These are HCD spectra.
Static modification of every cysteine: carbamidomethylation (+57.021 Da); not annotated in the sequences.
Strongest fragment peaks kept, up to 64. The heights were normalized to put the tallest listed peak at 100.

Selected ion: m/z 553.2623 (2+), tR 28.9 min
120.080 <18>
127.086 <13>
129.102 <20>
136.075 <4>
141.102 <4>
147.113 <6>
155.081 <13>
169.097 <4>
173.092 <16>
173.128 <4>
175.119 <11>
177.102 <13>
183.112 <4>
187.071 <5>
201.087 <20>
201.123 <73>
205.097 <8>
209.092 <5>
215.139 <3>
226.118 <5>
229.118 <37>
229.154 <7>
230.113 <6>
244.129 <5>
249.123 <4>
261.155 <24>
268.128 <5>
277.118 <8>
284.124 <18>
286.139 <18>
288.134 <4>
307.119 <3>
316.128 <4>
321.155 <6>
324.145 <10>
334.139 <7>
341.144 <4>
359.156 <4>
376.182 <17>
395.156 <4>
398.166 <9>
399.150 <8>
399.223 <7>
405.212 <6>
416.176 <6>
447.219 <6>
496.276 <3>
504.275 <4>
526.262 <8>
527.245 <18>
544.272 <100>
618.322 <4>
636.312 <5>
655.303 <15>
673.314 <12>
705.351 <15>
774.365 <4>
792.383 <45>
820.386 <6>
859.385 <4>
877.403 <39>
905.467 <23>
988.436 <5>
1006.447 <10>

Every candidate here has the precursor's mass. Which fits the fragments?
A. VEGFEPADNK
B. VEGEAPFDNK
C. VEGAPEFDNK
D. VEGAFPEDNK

VEGFEPADNK, choice A. In terms of matched b and y ions, the counts are 11 for A, 8 for B, 8 for C and 8 for D.

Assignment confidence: confident
Fragment annotation:
* 147.113 = y_1
* 261.155 = y_2
* 376.182 = y_3
* 447.219 = y_4
* 544.272 = y_5
* 673.314 = y_6
* 820.386 = y_7
* 877.403 = y_8
* 1006.447 = y_9
* 229.118 = b_2
* 286.139 = b_3
* 129.102 = y_1-H2O
* 244.129 = y_2-NH3
* 359.156 = y_3-NH3
* 526.262 = y_5-H2O
* 527.245 = y_5-NH3
* 655.303 = y_6-H2O
* 859.385 = y_8-H2O
* 988.436 = y_9-H2O
* 268.128 = b_3-H2O
* 201.123 = a_2
* 141.102 = int PA-CO
* 169.097 = int PA
* 177.102 = int GF-CO
* 187.071 = int EG
* 205.097 = int GF
* 249.123 = int FE-CO
* 277.118 = int FE
* 284.124 = int PAD
* 316.128 = int EGF-H2O
* 334.139 = int EGF
* 398.166 = int PADN
* 120.080 = immonium F